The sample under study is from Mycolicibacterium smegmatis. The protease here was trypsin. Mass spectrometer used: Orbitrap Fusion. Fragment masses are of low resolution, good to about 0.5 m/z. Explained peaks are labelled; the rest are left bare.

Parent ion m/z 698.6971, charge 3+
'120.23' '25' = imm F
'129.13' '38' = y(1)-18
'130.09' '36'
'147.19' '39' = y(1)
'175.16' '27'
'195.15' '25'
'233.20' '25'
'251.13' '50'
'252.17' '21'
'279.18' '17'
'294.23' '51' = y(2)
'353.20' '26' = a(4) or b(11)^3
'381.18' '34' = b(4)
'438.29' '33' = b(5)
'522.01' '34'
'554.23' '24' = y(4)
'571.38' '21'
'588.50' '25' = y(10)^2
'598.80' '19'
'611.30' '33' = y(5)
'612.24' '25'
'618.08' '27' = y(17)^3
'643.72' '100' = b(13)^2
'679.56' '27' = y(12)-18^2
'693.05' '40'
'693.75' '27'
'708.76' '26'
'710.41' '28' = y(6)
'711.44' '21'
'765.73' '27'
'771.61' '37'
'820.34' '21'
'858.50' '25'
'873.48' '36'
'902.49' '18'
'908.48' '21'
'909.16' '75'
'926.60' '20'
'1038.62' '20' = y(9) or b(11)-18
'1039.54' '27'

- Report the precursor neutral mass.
  Computed: 2093.069 Da. Method: (m/z − 1.00728) × 3.

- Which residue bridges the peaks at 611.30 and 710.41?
  Spacing 99.11 -> valine (V), residue mass 99.07.

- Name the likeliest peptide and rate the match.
  SGVHGPALSLHNDVVGPYFK
Match probability: 99%

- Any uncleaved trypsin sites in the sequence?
  None.

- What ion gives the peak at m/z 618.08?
  m/z 618.08 corresponds to y(17)^3, i.e. the last 17 residues (HGPALSLHNDVVGPYFK), charge 3+.

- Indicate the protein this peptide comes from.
  Acyl-[acyl-carrier-protein] dehydrogenase MbtN (MSMEI_5062, I7GDP0), residues 81 to 100.